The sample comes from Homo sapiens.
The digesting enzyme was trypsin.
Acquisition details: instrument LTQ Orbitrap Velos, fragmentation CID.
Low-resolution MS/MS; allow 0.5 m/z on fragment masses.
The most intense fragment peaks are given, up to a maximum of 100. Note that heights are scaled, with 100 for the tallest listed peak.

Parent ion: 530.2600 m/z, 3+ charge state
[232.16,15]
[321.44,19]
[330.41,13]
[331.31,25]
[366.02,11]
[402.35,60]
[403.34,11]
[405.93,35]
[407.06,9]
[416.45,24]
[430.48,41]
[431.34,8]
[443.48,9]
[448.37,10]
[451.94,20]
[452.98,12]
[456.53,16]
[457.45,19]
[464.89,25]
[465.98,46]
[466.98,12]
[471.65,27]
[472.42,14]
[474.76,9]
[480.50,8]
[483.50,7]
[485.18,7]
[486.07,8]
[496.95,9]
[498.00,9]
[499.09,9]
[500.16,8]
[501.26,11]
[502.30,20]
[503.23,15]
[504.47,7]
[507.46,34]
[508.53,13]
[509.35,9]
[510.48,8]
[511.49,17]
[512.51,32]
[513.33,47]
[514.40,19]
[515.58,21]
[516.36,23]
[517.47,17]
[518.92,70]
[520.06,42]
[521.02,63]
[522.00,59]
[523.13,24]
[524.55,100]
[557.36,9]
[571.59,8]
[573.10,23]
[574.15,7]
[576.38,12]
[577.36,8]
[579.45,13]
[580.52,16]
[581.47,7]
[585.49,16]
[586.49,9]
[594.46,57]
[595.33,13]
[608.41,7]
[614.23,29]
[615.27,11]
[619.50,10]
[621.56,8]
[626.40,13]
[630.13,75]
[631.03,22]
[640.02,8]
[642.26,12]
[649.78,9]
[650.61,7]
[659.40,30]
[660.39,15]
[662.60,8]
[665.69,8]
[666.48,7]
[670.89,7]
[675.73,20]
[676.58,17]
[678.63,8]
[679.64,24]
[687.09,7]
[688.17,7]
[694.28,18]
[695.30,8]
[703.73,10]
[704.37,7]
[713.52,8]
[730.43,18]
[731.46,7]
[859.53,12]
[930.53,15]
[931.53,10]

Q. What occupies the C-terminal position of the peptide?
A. Arginine [R].

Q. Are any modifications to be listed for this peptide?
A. No.

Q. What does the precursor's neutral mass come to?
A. 1587.758 Da = 3 × (m/z − 1.00728).

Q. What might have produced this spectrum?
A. FYHQPWAQEAVGR
Match confidence: 0.99
Other candidates: none

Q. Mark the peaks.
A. [(524.55, "p-H2O+++"), (630.13, "b10++"), (521.02, "b8-H2O++"), (402.35, "y4"), (594.46, "b9++"), (465.98, "b7++"), (430.48, "b6++"), (507.46, "y9++"), (659.40, "y6"), (331.31, "y3"), (679.64, "b11++"), (730.43, "y7"), (232.16, "y2"), (930.53, "b7"), (660.39, "y6 13C"), (330.41, "y6++"), (576.38, "b4"), (859.53, "b6"), (366.02, "y7++"), (403.34, "y4 13C"), (448.37, "b3"), (931.53, "b7 13C"), (640.02, "y11++"), (571.59, "y10++"), (731.46, "y7 13C")]

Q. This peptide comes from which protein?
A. SWI/SNF-related matrix-associated actin-dependent regulator of chromatin subfamily D member 2 (SMARCD2, Q92925), residues 497 to 509.

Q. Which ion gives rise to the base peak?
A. The peak at m/z 524.55 is the ion p-H2O+++, which here means the whole peptide after loss of water.

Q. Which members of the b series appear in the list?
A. b3, b4, b6, b7, b9, b10 and b11.

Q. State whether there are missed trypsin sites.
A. It has none.